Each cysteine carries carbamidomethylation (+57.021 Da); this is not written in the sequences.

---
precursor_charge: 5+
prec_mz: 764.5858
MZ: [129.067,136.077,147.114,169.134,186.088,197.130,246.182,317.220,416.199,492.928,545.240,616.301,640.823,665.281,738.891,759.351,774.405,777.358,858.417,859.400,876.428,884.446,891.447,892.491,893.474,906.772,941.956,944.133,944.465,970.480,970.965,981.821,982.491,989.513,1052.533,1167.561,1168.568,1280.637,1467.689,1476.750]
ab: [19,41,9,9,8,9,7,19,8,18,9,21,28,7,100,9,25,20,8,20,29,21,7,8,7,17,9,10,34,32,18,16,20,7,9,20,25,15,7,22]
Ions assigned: 147.11 y1 +K, 246.18 y2 +V, 317.22 y3 +A, 892.49 y8, 1052.53 y9 +C, 1167.56 y10 +D, 1280.64 y11 +L, 640.82 y11^2+, 1476.75 y13 +PV, 738.89 y13^2+, 492.93 y13^3+, 774.41 y14^2+ +A, 884.45 y16^2+ +GY, 941.96 y17^2+ +N[Deamidated], 970.48 y18^2+ +G, 944.13 y26^3+, 981.82 y27^3+ +I, 129.07 b2 +GA, 777.36 b8, 876.43 b9 +V, 989.51 b10 +I, 545.24 b6-NH3, 759.35 b8-H2O, 858.42 b9-H2O, 859.40 b9-NH3, 1467.69 b14-NH3, 169.13 internal PV-CO, 186.09 internal AN, 197.13 internal PV, 136.08 imm Y, 1168.57 y10 M+1
Assignment: GAANFTSQVIIMNHPGQIGN[Deamidated]GYAPVLDCHTSHIAVK
P(correct): 85%
Modified residues: deamidation on N20 | Molecular formula: C167H260N48O51S2 | Calculated mass: 3817.8668 Da | Explained intensity: 81% | Backbone bonds with an ion: 16 of 35 | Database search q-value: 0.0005 | Order taken from the database: G1-A2, A3-Q8, I11-I18, G21-Y22, P24-V25, H29-I33

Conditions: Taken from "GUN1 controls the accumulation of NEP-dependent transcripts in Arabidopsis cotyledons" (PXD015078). Derived from Arabidopsis thaliana. Conditions of this sample: strain: Col-0; genotype: wild type; material: seedlings (cotyledons); treatment: lincomycin; time: 6 days after sowing; extract: soluble protein fraction. The proteins were cleaved with trypsin. Acquisition was done on Q Exactive.